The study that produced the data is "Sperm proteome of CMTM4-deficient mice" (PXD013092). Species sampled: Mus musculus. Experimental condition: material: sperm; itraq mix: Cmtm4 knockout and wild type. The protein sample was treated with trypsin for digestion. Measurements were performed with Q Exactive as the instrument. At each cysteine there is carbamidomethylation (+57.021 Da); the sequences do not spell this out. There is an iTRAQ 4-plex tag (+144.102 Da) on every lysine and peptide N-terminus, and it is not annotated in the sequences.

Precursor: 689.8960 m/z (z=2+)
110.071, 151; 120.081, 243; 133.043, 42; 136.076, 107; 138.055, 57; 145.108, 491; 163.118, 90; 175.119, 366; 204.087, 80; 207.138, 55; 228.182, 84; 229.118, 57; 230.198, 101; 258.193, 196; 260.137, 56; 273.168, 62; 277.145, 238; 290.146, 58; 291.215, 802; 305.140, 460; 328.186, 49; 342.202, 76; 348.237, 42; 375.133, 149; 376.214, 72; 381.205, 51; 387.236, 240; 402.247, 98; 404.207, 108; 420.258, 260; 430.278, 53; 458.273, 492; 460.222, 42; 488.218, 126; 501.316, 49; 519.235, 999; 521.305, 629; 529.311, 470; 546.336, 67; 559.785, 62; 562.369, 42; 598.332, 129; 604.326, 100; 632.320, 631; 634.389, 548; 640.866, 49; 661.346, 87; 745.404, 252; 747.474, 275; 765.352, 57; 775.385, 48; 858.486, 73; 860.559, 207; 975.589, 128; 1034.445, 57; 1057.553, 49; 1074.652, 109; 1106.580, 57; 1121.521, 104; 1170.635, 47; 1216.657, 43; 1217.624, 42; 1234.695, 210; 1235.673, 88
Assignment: CVDLIITEK (confidence 99%)
Modifications: only the fixed ones | Molecular formula: C55[13C]6H107N13[15N]2O18S | Monoisotopic mass: 1377.7781 Da | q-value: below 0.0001 | Neutral mass: 1377.777 Da
Fragment matches: 133.04 imm(C(cam)); 145.11 tag ion; 229.12 internal DL; 277.15 a1; 291.22 y1; 305.14 b1; 328.19 internal VDL; 342.20 internal DLI; 376.21 a2; 402.25 y2-H2O; 404.21 b2; 420.26 y2; 519.24 b3; 521.31 y3; 604.33 a4; 632.32 b4; 634.39 y4; 745.40 b5; 747.47 y5; 858.49 b6; 860.56 y6; 975.59 y7; 1074.65 y8